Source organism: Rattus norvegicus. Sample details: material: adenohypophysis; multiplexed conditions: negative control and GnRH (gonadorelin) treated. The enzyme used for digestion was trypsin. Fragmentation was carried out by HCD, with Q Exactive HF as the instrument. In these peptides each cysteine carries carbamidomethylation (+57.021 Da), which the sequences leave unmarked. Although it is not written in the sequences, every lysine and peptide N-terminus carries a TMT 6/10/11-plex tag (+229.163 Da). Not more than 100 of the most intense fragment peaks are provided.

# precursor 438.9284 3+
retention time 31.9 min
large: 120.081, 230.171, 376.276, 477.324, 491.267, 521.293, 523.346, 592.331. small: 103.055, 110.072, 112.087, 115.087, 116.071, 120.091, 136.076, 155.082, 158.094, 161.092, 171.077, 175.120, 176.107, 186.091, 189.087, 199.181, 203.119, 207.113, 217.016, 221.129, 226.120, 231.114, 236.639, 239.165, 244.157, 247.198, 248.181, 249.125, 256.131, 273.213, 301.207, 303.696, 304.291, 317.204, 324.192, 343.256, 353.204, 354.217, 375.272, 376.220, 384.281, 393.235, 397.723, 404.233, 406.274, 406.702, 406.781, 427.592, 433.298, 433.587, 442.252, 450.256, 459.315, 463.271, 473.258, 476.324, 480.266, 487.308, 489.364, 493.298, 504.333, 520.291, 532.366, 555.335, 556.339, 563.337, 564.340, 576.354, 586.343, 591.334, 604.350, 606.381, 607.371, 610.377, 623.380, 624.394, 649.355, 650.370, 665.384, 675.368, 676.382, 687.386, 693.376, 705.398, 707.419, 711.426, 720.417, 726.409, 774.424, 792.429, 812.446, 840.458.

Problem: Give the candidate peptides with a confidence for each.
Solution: SSSITSFK
Confidence: 0.99

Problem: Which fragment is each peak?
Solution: 120.081 Imm-F | 230.171 cleaved tag | 317.204 b1+ | 376.276 y1+ | 404.233 b2+ | 463.271 a3+ | 473.258 b3-H2O+ | 491.267 b3+ | 523.346 y2+ | 576.354 a4+ | 586.343 b4-H2O+ | 604.350 b4+ | 610.377 y3+ | 687.386 b5-H2O+ | 705.398 b5+ | 711.426 y4+ | 774.424 b6-H2O+ | 792.429 b6+
Another precursor seems to contribute: YGAATFTK [z=3] - 450.256 b2+ | 477.324 y2+ | 521.293 b3+ | 592.331 b4+ | 624.394 y3+ | 693.376 b5+